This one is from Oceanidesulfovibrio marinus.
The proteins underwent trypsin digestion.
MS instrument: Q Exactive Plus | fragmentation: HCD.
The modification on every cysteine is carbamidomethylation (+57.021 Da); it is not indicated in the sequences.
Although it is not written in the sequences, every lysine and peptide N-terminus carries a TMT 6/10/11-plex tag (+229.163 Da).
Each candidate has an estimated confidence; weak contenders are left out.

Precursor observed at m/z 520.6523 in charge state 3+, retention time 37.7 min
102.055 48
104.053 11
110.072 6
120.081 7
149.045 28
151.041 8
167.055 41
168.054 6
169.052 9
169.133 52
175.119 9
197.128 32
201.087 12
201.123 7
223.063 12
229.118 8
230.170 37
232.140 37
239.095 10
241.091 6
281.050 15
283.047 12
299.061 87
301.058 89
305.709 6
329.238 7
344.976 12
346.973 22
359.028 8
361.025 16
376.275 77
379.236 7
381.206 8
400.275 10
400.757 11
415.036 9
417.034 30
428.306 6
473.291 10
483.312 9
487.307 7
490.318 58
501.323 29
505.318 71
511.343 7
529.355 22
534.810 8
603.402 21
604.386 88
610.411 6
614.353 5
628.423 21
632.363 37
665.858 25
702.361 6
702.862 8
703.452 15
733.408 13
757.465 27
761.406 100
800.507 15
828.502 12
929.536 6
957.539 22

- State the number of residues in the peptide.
  The peptide is 10 residues long.

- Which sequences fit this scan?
  1. VVTVEAELNK (99%)

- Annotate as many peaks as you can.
  376.275 is y1, 490.318 is y2, 102.055 is immonium E, 230.170 is intact tag, 757.465 is b5, 957.539 is b7, 529.355 is b3, 603.402 is y3, 628.423 is b4, 828.502 is b6, 473.291 is y2-NH3, 511.343 is b3-H2O, 329.238 is b1, 428.306 is b2, 610.411 is b4-H2O
Probable second peptide in the scan: GITMEPVVEK (3+), giving 400.275 is b2, 501.323 is b3, 505.318 is y2, 604.386 is y3, 632.363 is b4, 703.452 is y4, 761.406 is b5, 800.507 is y5